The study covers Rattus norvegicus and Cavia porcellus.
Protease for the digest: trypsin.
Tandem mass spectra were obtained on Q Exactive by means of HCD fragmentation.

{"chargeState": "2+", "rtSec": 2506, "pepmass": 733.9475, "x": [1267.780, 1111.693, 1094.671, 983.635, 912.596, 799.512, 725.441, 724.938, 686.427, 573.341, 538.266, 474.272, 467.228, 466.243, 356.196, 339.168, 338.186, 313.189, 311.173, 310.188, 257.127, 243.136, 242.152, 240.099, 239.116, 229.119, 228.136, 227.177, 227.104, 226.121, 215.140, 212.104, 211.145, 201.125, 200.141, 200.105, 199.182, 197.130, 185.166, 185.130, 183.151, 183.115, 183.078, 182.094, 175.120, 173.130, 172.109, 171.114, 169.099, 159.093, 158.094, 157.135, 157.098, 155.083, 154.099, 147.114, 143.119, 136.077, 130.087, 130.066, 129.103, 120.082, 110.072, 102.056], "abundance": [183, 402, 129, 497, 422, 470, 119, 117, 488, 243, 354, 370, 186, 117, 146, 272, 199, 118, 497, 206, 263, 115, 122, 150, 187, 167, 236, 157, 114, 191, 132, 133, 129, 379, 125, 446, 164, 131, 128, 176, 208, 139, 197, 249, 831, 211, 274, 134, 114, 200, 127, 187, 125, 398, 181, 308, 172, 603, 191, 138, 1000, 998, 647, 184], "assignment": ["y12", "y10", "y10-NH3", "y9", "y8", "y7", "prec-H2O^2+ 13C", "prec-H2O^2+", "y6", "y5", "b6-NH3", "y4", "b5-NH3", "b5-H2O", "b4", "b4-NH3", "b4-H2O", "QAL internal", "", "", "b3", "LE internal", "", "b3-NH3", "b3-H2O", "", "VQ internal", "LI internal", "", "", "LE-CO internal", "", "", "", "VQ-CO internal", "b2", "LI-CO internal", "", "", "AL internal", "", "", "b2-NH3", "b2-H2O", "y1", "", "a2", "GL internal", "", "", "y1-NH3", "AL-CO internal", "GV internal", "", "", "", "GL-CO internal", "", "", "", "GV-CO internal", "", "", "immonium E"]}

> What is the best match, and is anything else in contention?
QAGVQALILVGLER
Confidence: confident

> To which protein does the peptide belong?
Collagen alpha-3(VI) chain (Col6a3, A0A8I6AHL9, Rattus norvegicus), residues 1968 to 1981 (not unique: other genes encoding it, 1).

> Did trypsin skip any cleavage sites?
No missed sites.

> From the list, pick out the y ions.
y1, y4, y5, y6, y7, y8, y9, y10 and y12.